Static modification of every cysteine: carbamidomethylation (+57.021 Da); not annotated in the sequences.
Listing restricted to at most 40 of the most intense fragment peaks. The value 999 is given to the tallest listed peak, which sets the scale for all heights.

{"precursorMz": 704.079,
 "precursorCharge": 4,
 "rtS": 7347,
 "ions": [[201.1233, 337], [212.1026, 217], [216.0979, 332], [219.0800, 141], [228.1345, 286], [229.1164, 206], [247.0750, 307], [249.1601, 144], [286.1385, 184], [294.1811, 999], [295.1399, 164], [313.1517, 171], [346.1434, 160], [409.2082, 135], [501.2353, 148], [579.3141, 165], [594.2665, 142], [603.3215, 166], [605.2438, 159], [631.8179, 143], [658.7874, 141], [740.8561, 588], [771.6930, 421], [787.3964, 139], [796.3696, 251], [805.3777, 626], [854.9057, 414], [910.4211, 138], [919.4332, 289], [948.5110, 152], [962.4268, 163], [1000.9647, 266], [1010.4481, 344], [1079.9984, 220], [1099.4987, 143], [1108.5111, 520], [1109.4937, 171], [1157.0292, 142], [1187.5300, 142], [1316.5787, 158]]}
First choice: GDLNTPGGTYEVESMGFRDHAGLDFK - 0.99
Intensity explained: 80% | Bonds covered: 13 of 25 | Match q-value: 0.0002 | Protein's organism: Caenorhabditis elegans | Measured neutral mass: 2812.287 Da | Order not shown by the fragments: G1-L3, N4-T5, G8-T9, S14-M15, G16-A21, G22-L23, F25-K26
Matched peaks: 294.1811 y2, 805.3777 y14^2+, 740.8561 y13^2+, 1108.5111 y20^2+, 771.6930 y21^3+, 854.9057 y15^2+, 201.1233 internal DL-CO, 216.0979 internal NT, 919.4332 y16^2+, 228.1345 internal LN, 1000.9647 y17^2+, 796.3696 y14-H2O^2+, 1079.9984 y19^2+, 212.1026 internal PGG, 229.1164 internal DL, 286.1385 b3, 1109.4937 b21-NH3^2+, 313.1517 internal NTP, 579.3141 y5, 295.1399 internal NTP-H2O, 1316.5787 b13-NH3, 501.2353 b5, 631.8179 y11^2+, 1099.4987 y20-H2O^2+, 1157.0292 y21^2+, 1187.5300 b12-NH3, 219.0800 internal SM, 910.4211 y16-H2O^2+, 409.2082 y3

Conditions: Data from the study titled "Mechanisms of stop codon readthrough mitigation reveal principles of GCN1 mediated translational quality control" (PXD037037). Species in the dataset: Caenorhabditis elegans and Homo sapiens. The digest was prepared with trypsin. Setup: Q Exactive HF, HCD.